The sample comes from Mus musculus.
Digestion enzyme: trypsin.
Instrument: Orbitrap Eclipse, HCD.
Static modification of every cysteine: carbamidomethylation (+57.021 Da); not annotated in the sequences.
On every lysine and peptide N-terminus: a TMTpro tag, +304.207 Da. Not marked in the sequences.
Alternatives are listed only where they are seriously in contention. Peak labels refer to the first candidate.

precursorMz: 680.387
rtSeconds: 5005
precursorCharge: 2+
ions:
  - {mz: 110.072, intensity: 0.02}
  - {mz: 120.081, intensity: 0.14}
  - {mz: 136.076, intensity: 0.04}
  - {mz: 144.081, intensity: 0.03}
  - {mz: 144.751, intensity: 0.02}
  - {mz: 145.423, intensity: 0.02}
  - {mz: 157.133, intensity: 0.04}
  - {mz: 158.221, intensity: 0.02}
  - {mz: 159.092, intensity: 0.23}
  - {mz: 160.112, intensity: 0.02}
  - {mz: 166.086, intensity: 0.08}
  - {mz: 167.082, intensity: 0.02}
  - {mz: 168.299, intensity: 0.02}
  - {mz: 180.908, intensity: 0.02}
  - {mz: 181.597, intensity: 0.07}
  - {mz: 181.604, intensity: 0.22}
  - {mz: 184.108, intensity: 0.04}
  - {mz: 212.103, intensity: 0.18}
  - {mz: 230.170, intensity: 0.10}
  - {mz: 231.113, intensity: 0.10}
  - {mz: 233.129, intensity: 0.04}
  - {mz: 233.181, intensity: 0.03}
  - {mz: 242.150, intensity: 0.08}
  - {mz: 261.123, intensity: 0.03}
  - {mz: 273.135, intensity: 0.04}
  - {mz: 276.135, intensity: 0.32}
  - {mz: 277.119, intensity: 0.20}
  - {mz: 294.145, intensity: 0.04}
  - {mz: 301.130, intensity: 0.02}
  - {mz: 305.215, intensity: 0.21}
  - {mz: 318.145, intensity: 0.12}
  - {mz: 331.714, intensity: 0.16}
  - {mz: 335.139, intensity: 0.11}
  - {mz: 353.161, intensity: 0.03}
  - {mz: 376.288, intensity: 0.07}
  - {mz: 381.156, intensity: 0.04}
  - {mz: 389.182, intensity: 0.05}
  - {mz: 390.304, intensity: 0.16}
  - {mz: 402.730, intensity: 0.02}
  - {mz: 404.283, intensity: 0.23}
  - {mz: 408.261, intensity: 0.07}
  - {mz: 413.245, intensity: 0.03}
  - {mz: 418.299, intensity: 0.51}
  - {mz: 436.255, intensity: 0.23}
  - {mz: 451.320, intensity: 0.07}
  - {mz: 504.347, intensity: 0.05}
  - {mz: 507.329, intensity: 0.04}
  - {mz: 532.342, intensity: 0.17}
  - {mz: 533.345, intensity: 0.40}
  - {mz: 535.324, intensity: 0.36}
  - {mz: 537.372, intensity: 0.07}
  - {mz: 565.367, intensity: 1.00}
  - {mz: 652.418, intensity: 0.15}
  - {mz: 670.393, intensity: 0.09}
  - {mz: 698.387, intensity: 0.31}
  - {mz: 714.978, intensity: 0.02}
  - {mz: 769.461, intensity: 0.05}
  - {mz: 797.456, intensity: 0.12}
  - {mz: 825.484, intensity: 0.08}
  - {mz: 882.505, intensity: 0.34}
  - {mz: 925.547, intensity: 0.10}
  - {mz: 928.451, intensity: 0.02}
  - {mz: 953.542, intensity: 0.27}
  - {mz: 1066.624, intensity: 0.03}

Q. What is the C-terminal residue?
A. Phenylalanine (F)

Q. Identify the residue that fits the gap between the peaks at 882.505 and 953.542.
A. The difference is 71.037, which corresponds to alanine (A), residue mass 71.037.

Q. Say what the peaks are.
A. 166.086: y1 | 294.145: y2 | 418.299: b1 | 565.367: b2 | 825.484: b4 | 882.505: b5 | 953.542: b6 | 1066.624: b7 | 276.135: y2-H2O | 277.119: y2-NH3 | 390.304: a1 | 537.372: a2 | 925.547: a6 | 242.150: internal GAI | 318.145: internal PYG | 389.182: internal PYGA | 120.081: Imm-F | 136.076: Imm-Y | 305.215: whole tag

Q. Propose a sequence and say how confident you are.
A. {"IFPYGAIQF": "near certain"}

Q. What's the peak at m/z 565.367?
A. The ion at m/z 565.367 is b2, corresponding to the first 2 residues (IF), charge 1+.

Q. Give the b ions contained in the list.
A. b1, b2, b4, b5, b6 and b7.